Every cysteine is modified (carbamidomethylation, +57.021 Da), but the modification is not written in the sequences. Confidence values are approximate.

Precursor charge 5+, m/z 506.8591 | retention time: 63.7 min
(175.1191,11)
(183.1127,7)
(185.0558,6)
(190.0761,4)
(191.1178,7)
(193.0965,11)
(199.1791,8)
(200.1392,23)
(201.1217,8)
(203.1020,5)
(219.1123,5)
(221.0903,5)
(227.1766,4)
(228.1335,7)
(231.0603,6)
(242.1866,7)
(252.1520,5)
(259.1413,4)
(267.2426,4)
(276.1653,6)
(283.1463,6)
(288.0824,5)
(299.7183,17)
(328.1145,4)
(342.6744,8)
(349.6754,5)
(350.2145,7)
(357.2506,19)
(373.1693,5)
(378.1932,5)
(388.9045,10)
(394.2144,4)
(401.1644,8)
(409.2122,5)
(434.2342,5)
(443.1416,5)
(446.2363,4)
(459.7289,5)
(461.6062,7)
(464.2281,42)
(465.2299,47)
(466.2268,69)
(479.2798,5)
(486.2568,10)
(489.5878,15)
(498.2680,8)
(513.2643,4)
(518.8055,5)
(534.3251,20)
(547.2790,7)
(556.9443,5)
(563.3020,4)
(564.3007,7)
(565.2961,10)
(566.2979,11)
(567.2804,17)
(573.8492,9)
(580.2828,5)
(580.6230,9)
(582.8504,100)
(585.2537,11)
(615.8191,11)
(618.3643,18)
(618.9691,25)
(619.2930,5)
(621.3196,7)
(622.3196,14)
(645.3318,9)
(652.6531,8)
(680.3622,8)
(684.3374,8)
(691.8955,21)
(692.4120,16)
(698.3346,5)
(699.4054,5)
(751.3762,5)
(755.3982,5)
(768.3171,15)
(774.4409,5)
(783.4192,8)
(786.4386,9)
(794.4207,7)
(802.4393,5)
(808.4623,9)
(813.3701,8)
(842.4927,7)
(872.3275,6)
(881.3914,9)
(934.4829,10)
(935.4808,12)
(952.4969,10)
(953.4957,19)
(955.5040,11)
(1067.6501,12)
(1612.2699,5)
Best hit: IKDEPDDDGYFAPPKEDIKPLK - secure, 99%
Modified residues: none
Chemical formula: C115H176N26O38
Matched intensity: 32%
Assignments: y10++ = 582.8504 | y12++ = 691.8955 | y9++ = 534.3251 | y3 = 357.2506 | y11++ = 618.3643 | internal-PPKED = 567.2804 | y5++ = 299.7183 | y9 = 1067.6501 | b4 = 486.2568 | y10+++ = 388.9045 | b5-H2O = 565.2961 | y10-H2O++ = 573.8492 | b7 = 813.3701 | internal-PPKEDI = 680.3622 | y12+++ = 461.6062 | b2 = 242.1866 | y7 = 842.4927 | b6 = 698.3346 | internal-DDG = 288.0824 | internal-PDDD = 443.1416 | b6++ = 349.6754 | internal-KDE = 373.1693 | internal-PDD = 328.1145

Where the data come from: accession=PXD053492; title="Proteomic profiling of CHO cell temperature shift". Derived from Cricetulus griseus. Experimental condition: strain: CHO-K1 (monoclonal antibody producing); material: cells; medium: SFM-II; treatment: 37 °C (no shift). Proteins were digested with trypsin. Acquired on Orbitrap Eclipse with HCD.